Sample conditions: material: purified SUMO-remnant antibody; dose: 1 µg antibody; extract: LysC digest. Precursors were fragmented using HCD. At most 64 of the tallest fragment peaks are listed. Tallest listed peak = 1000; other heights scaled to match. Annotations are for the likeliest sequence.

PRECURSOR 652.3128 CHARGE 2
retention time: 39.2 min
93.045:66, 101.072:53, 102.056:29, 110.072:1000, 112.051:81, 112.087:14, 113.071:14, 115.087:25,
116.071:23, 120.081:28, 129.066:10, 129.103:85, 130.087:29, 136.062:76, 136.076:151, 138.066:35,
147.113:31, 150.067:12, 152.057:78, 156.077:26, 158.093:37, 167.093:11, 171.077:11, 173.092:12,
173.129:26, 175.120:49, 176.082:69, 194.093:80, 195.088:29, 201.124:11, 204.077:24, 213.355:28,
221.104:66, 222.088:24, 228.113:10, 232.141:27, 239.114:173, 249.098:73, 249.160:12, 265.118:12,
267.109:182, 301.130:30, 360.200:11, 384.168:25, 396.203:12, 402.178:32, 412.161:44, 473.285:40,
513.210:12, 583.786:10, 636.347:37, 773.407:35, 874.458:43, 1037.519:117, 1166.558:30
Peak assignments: 110.07 = H immonium; 267.11 = b2; 239.11 = a2; 136.08 = Y immonium; 1037.52 = y8; 249.10 = b2-18; 101.07 = Q immonium; 175.12 = y1; 412.16 = b3-18; 874.46 = y7; 473.29 = y4; 158.09 = y1-17; 636.35 = y5; 773.41 = y6; 402.18 = a3; 301.13 = internal-HY; 1166.56 = y9; 102.06 = E immonium; 232.14 = y2; 112.09 = R-17 immonium; 265.12 = internal-YT; 513.21 = b4-18; 360.20 = y3; 583.79 = y9^2+
Best hit: HEYTHYLQGR
Certainty: 0.99
Mods: none
Formula: C58H82N18O17
Precursor error: +0.4 ppm
Bonds covered: 9 of 9
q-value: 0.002